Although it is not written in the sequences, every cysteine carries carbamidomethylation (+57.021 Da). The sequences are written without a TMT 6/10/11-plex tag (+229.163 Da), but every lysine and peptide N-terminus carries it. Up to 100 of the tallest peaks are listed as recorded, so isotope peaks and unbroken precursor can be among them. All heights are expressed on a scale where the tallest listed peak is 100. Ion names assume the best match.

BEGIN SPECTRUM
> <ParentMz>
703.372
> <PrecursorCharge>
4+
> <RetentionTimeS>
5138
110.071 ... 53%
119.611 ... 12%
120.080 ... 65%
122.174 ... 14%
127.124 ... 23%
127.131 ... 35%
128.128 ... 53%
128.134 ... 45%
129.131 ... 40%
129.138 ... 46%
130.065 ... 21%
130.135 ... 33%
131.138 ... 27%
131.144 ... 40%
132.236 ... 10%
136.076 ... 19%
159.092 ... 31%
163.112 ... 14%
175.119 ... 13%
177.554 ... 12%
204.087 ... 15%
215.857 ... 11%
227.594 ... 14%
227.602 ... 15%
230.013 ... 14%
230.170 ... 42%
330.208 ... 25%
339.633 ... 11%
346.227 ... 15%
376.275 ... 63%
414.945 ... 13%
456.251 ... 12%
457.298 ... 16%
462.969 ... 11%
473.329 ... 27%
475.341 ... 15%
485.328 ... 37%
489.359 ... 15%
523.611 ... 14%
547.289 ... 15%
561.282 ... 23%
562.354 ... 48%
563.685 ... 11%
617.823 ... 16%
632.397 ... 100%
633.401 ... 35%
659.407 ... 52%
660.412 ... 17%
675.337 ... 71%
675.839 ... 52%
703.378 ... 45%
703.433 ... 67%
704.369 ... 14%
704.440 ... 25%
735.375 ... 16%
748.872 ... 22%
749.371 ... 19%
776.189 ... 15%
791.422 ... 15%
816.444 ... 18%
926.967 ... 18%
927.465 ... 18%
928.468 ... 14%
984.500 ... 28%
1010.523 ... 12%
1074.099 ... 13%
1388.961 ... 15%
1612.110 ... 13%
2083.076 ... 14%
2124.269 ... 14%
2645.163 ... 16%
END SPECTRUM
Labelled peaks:
y1 376.275
y2 562.354
y3 659.407
y3²⁺ 330.208
b2 457.298
b6 984.500
b7²⁺ 561.282
b8²⁺ 617.823
b9²⁺ 675.337
b10²⁺ 748.872
b13²⁺ 926.967
H immonium 110.071
F immonium 120.080
W immonium 159.092
whole tag 230.170
reporter 127.124
reporter 127.131
reporter 128.128
reporter 128.134
reporter 129.131
reporter 129.138
reporter 130.135
reporter 131.138
reporter 131.144
y3 isotope 660.412
b9²⁺ isotope 675.839
b10²⁺ isotope 749.371
b13²⁺ isotope 927.465
Peptide call: NIPEWDHLDFIWGLDAPWK
Match probability: 99%
Modifications: only the fixed ones | Formula: C130[13C]8H194N28[15N]2O33 | Explained intensity: 55% | Species: Mus musculus | Observed mass: 2809.459 Da | Order not fixed by the main ion series: N1-I2, P3-D6, I11-G13, L14-A16

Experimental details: Sample organism: Mus musculus. The sample: strain: C57BL/6N; sex: male and female mixed in TMT set. The peptides come from proteins digested with trypsin. Measured on Orbitrap Exploris 240 (HCD).